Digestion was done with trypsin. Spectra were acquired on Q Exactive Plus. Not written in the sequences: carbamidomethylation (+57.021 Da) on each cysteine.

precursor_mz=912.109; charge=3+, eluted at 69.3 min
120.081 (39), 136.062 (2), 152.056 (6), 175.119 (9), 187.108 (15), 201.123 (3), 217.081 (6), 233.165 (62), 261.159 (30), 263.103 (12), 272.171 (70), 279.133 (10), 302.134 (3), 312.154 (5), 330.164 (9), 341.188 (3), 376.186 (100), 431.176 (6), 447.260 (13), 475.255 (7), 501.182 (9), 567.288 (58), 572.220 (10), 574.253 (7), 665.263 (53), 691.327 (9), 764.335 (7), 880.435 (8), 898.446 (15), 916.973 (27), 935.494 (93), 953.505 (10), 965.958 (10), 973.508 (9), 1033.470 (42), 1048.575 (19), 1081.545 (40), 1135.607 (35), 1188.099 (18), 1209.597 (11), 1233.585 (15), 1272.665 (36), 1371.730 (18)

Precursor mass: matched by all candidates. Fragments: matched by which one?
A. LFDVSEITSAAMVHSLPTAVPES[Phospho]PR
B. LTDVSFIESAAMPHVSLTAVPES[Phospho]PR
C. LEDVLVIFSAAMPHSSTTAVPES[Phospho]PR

LFDVSEITSAAMVHSLPTAVPES[Phospho]PR (A).

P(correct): 0.99
Matched peaks: 175.119 = y1; 272.171 = y2; 665.263 = y5; 764.335 = y6; 1033.470 = y9; 1233.585 = y11; 965.958 = y18(2+); 261.159 = b2; 376.186 = b3; 475.255 = b4; 691.327 = b6; 567.288 = y5-H3PO4; 935.494 = y9-H3PO4; 1048.575 = y10-H3PO4; 1135.607 = y11-H3PO4; 1272.665 = y12-H3PO4; 1371.730 = y13-H3PO4; 916.973 = y18-H3PO4(2+); 973.508 = y19-H3PO4(2+); 1081.545 = y21-H3PO4(2+); 233.165 = a2; 447.260 = a4; 187.108 = internal-VS; 201.123 = internal-SL; 217.081 = internal-SE; 263.103 = internal-FD; 302.134 = internal-DVS; 312.154 = internal-SEI-H2O; 330.164 = internal-SEI; 431.176 = internal-DVSE; 120.081 = F immonium